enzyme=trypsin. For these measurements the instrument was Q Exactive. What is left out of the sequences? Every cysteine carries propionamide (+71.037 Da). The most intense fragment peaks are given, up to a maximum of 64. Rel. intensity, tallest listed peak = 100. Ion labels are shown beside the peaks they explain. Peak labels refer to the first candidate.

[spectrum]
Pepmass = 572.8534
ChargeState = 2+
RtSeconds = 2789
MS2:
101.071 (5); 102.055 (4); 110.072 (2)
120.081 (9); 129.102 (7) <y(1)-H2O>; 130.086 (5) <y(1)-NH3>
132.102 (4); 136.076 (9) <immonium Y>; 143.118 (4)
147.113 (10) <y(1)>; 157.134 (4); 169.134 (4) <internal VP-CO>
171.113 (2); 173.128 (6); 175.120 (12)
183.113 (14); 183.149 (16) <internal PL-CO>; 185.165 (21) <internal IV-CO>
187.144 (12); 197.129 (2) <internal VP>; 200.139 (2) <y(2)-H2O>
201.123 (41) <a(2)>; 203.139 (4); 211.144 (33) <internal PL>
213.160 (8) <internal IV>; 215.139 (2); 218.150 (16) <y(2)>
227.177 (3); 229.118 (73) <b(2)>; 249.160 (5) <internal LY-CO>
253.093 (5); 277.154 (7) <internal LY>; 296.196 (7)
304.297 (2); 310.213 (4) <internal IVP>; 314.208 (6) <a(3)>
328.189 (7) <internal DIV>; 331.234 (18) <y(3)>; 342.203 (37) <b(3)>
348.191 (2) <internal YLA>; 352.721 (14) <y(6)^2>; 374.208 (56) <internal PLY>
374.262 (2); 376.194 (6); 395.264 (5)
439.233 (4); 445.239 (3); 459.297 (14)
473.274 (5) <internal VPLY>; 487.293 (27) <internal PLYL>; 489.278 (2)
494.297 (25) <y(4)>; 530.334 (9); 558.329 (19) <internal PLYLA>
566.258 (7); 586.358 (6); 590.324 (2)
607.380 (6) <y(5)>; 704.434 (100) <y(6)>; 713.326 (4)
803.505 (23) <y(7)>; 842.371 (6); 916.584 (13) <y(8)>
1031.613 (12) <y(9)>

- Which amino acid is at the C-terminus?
  Lysine (K)

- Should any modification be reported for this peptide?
  No modification to report.

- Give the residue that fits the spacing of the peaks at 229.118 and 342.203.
  The spacing of 113.085 matches leucine or isoleucine (L/I), whose residue mass is 113.084.

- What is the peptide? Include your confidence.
  IDIVPLYLAK
Certainty: high